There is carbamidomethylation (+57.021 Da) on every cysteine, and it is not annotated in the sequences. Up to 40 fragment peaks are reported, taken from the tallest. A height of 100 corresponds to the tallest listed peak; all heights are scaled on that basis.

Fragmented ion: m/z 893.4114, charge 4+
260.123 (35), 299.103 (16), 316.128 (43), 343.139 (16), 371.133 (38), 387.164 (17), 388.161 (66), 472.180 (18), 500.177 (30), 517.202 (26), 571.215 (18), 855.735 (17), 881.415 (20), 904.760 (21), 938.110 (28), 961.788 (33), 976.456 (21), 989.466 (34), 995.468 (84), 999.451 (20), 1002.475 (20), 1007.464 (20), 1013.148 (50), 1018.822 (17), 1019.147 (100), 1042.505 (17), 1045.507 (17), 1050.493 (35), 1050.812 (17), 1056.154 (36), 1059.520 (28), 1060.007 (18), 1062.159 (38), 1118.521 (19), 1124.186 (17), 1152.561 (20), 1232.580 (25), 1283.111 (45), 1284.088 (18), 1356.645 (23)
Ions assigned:
m/z 260.123: y3
m/z 371.133: b3-NH3
m/z 387.164: int WEA
m/z 388.161: b3
m/z 500.177: b4-NH3
m/z 517.202: b4
m/z 571.215: b5-NH3
m/z 938.110: y25 3+
m/z 1002.475: y18 2+
m/z 1018.822: y28 3+
m/z 1042.505: y10
m/z 1050.493: y19-NH3 2+
ID: SNWEAGNTFTCSVLHEGLHNHHTEKSLSHSPG
Reliability: 0.60
Precursor neutral mass: 3569.616 Da

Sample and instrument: The study's record names Homo sapiens and Mus musculus. The digestion used trypsin. Acquisition was done on Q Exactive.